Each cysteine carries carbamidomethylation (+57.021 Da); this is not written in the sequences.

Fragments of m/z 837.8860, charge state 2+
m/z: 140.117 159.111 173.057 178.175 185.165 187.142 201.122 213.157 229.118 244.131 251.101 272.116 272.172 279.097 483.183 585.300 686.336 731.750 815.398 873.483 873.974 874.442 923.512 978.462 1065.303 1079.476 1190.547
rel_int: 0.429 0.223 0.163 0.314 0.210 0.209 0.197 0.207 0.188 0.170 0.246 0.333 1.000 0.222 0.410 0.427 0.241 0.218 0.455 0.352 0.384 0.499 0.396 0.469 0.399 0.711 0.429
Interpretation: DYFGLTYETPTDPR
Posterior probability: 99%
Molecular formula: C76H107N17O26
Calculated mass: 1673.7573 Da
Precursor mass error: +0.1 ppm
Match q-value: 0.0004
Measured neutral mass: 1673.757 Da
Annotation:
a2 251.10
y2 272.17
b2 279.10
b4 483.18
y5 585.30
y6 686.34
y7 815.40
y8 978.46

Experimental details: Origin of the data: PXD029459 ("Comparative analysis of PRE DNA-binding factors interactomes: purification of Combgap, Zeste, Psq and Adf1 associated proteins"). Sampled organism(s): Drosophila melanogaster. The sample: strain: S2 cells; material: nuclear extract; extract: immunoprecipitation eluate. Protease: trypsin. The mass spectrometer used for acquisition was Orbitrap Fusion Lumos.